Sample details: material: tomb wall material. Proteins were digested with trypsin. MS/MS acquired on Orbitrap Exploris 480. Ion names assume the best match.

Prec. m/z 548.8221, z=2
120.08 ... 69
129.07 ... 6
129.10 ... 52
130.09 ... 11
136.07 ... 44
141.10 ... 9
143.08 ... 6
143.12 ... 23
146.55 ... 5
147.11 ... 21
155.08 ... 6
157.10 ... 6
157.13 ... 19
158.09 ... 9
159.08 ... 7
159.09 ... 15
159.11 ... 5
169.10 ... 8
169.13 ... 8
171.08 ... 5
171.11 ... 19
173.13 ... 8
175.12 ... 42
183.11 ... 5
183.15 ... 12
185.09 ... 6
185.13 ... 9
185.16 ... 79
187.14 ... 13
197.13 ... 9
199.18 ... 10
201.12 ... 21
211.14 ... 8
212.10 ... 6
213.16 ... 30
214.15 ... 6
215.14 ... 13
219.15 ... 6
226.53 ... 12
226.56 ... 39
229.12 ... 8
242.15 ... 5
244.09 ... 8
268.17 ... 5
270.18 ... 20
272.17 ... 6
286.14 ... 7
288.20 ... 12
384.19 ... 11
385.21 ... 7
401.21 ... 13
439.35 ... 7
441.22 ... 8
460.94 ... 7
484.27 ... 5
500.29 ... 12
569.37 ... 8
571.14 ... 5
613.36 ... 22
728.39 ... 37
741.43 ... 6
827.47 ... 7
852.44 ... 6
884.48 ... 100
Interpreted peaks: y1 at 175.12; y3 at 401.21; y4 at 500.29; y5 at 613.36; y6 at 728.39; y7 at 827.47; y8 at 884.48; b2 at 213.16; b3 at 270.18; b5 at 484.27; y1-NH3 at 158.09; y3-NH3 at 384.19; a2 at 185.16; internal IGVD at 385.21
Interpretation: VIGVDLVPER (confidence 0.99)
Elemental formula: C49H85N13O15
Theoretical neutral mass: 1095.6288 Da
Matched intensity: 39%
Bonds covered: 7 of 9
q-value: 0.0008
Order taken from the database: V1-I2, P8-E9